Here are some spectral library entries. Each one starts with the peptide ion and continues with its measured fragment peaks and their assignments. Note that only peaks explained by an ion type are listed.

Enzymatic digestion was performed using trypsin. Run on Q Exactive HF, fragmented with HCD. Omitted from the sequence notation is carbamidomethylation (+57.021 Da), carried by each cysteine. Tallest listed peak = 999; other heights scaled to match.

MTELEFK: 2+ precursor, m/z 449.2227
102.055 / 193 "immonium E"
104.053 / 999 "immonium M"
120.081 / 717 "immonium F"
129.102 / 634 "y1-H2O"
130.086 / 370 "y1-NH3"
147.113 / 576 "y1"
205.100 / 485 "a2"
215.084 / 203 "b2-H2O"
233.094 / 113 "b2"
294.181 / 685 "y2"
405.212 / 110 "y3-H2O"
423.225 / 94 "y3"
473.222 / 184 "int TELE"
536.307 / 354 "y4"
665.346 / 483 "y5"
766.393 / 607 "y6"
P(correct): 0.99

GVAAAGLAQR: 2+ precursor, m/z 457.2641
129.102 / 999 "a2"
157.097 / 545 "b2"
158.092 / 56 "y1-NH3"
175.119 / 552 "y1"
200.103 / 56 "int AAG"
228.134 / 437 "b3"
242.149 / 54 "int VAA"
271.140 / 58 "int AAAG"
299.170 / 60 "b4"
374.213 / 145 "y3"
544.319 / 579 "y5"
615.356 / 531 "y6"
686.397 / 305 "y7"
757.428 / 418 "y8"
P(correct): 0.99

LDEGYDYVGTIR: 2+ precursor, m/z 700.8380
102.055 / 192 "immonium E"
136.075 / 646 "immonium Y"
175.119 / 316 "y1"
201.123 / 596 "a2"
217.081 / 88 "int DE-CO"
229.118 / 914 "b2"
245.076 / 245 "int DE"
279.097 / 102 "int YD"
288.203 / 191 "y2"
302.099 / 347 "int DEG"
358.157 / 82 "b3"
429.245 / 98 "y4-NH3"
446.271 / 839 "y4"
465.161 / 85 "int DEGY"
545.340 / 546 "y5"
708.406 / 754 "y6"
823.429 / 999 "y7"
986.502 / 414 "y8"
1043.516 / 881 "y9"
1154.539 / 92 "y10-H2O"
1172.559 / 473 "y10"
P(correct): 0.99

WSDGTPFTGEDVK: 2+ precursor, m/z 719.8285
120.081 / 35 "immonium F"
129.102 / 68 "y1-H2O"
130.086 / 79 "y1-NH3"
147.113 / 128 "y1"
159.092 / 999 "immonium W"
217.134 / 46 "int PF-CO"
245.128 / 26 "int PF"
246.123 / 85 "a2"
246.182 / 169 "y2"
274.121 / 105 "b2"
302.099 / 55 "int GED"
346.177 / 29 "int TPF"
361.205 / 54 "y3"
446.724 / 116 "y8²⁺"
529.203 / 85 "b5-H2O"
547.278 / 119 "y5"
647.265 / 224 "int PFTGED"
648.312 / 168 "y6"
795.384 / 82 "y7"
874.424 / 57 "y8-H2O"
892.441 / 817 "y8"
993.482 / 27 "y9"
994.493 / 29 "y9 13C"
1050.512 / 113 "y10"
1165.537 / 193 "y11"
1252.568 / 140 "y12"
P(correct): 0.99

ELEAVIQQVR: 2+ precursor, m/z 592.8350
102.055 / 216 "a1"
143.118 / 44 "int AV-CO"
171.113 / 38 "int AV"
173.092 / 21 "int EA-CO"
175.119 / 203 "y1"
201.087 / 263 "int EA"
215.139 / 765 "a2"
225.123 / 295 "b2-H2O"
242.149 / 43 "int IQ"
243.134 / 228 "b2"
274.187 / 66 "y2"
300.156 / 68 "int EAV"
314.171 / 38 "int LEA"
322.200 / 19 "y5²⁺"
354.166 / 413 "b3-H2O"
372.178 / 99 "b3"
402.246 / 168 "y3"
413.241 / 35 "int LEAV"
425.202 / 295 "b4-H2O"
443.213 / 111 "b4"
512.291 / 20 "y4-H2O"
513.279 / 49 "y4-NH3"
524.271 / 54 "b5-H2O"
530.305 / 522 "y4"
542.280 / 35 "b5"
643.387 / 999 "y5"
742.456 / 499 "y6"
813.493 / 500 "y7"
924.522 / 45 "y8-H2O"
942.538 / 463 "y8"
P(correct): 0.99